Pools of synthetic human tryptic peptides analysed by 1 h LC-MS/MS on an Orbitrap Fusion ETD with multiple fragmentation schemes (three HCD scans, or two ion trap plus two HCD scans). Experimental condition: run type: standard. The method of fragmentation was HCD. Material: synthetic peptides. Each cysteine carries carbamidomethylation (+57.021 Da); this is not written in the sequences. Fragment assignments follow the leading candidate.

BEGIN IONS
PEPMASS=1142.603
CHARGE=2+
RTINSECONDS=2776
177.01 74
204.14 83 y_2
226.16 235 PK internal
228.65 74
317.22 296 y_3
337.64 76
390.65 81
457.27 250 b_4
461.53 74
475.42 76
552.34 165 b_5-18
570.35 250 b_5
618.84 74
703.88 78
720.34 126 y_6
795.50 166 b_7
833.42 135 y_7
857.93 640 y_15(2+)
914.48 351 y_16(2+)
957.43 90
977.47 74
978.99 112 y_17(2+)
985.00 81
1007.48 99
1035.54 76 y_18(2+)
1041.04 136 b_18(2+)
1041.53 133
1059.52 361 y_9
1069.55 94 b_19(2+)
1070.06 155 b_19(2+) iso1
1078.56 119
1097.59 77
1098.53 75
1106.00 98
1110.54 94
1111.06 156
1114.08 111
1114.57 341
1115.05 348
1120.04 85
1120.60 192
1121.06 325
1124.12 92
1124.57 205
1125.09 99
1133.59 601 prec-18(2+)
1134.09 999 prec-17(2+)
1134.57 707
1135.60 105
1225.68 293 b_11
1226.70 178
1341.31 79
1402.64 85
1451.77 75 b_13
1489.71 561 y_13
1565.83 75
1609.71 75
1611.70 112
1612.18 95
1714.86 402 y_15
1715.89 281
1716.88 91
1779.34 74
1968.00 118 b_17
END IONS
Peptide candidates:
* LTIELPKPTTMPEIQCDLGK	0.99
Formula: C100H170N24O32S2
Share of listed intensity explained: 55%